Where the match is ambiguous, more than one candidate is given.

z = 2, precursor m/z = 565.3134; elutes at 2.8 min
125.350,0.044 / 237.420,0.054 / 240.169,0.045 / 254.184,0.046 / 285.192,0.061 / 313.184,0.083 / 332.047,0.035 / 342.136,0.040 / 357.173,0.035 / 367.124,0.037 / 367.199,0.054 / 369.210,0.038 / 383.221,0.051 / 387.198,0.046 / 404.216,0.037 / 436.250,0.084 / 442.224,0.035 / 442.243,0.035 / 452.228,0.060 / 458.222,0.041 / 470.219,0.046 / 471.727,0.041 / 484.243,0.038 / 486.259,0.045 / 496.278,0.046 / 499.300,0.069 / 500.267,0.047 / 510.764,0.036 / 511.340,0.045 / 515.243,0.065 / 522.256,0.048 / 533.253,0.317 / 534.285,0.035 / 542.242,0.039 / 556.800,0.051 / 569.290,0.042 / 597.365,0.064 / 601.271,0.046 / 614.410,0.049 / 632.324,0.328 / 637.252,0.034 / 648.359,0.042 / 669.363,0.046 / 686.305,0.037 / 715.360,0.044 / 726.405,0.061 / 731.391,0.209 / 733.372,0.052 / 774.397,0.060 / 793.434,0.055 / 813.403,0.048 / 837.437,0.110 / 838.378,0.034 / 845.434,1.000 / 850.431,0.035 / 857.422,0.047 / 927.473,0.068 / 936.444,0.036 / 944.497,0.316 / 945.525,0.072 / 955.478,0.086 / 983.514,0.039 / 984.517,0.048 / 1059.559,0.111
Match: (+57.02)-KVNVVEQEK (medium, 75%); alternatively K(+57.02)VNVVEQEK (very low, 10%)
Identified fragments for the first candidate:
125.350,0.044 (unassigned) / 237.420,0.054 (unassigned) / 240.169,0.045 (unassigned) / 254.184,0.046 (unassigned) / 285.192,0.061 (b2) / 313.184,0.083 (VNV internal) / 332.047,0.035 (unassigned) / 342.136,0.040 (unassigned) / 357.173,0.035 (VEQ internal) / 367.124,0.037 (unassigned) / 367.199,0.054 (unassigned) / 369.210,0.038 (unassigned) / 383.221,0.051 (unassigned) / 387.198,0.046 (unassigned) / 404.216,0.037 (y3) / 436.250,0.084 (unassigned) / 442.224,0.035 (unassigned) / 442.243,0.035 (unassigned) / 452.228,0.060 (unassigned) / 458.222,0.041 (unassigned) / 470.219,0.046 (unassigned) / 471.727,0.041 (unassigned) / 484.243,0.038 (unassigned) / 486.259,0.045 (unassigned) / 496.278,0.046 (unassigned) / 499.300,0.069 (unassigned) / 500.267,0.047 (unassigned) / 510.764,0.036 (unassigned) / 511.340,0.045 (unassigned) / 515.243,0.065 (y4-H2O) / 522.256,0.048 (unassigned) / 533.253,0.317 (y4) / 534.285,0.035 (unassigned) / 542.242,0.039 (unassigned) / 556.800,0.051 (prec-NH3++) / 569.290,0.042 (unassigned) / 597.365,0.064 (b5) / 601.271,0.046 (unassigned) / 614.410,0.049 (unassigned) / 632.324,0.328 (y5) / 637.252,0.034 (unassigned) / 648.359,0.042 (unassigned) / 669.363,0.046 (unassigned) / 686.305,0.037 (unassigned) / 715.360,0.044 (unassigned) / 726.405,0.061 (b6) / 731.391,0.209 (y6) / 733.372,0.052 (unassigned) / 774.397,0.060 (unassigned) / 793.434,0.055 (unassigned) / 813.403,0.048 (unassigned) / 837.437,0.110 (b7-NH3) / 838.378,0.034 (unassigned) / 845.434,1.000 (y7) / 850.431,0.035 (unassigned) / 857.422,0.047 (unassigned) / 927.473,0.068 (y8-NH3) / 936.444,0.036 (unassigned) / 944.497,0.316 (y8) / 945.525,0.072 (unassigned) / 955.478,0.086 (unassigned) / 983.514,0.039 (b8) / 984.517,0.048 (b8 13C) / 1059.559,0.111 (unassigned)

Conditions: Species: Mus musculus. Sample details: material: sperm; genotype: wild type; extract: urea lysate, trypsin digest. Digestion of the proteins employed trypsin. The instrument used was timsTOF Pro.